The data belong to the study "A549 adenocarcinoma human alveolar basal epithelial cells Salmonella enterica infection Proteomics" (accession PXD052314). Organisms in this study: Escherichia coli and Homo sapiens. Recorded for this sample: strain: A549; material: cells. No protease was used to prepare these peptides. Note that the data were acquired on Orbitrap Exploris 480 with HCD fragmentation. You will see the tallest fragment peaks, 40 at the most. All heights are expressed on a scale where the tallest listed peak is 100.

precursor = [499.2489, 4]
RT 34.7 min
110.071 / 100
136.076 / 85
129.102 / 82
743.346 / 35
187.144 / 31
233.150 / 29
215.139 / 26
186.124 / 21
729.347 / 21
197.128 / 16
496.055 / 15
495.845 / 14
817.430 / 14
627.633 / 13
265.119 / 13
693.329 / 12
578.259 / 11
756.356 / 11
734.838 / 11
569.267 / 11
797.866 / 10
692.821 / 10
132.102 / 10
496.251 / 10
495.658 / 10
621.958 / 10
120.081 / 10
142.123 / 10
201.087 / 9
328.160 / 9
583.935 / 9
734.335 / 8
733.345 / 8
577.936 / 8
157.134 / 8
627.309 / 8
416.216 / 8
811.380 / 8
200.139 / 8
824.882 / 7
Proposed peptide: ITGKEDAANNYARGHYTI (high)
Mods: none
Chemical formula: C86H132N26O29
Calculated monoisotopic mass: 1992.9654 Da
Precursor error: +0.6 ppm
Explained intensity: 51%
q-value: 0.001
Precursor neutral mass: 1992.966 Da
Identified fragments:
110.07 → imm H
136.08 → imm Y
187.14 → a2
233.15 → y2
215.14 → b2
186.12 → internal-GK
197.13 → b2-H2O
817.43 → y7
627.63 → y17^3+
265.12 → internal-YT
797.87 → y14^2+
132.10 → y1
733.35 → y13^2+
416.22 → internal-TGKE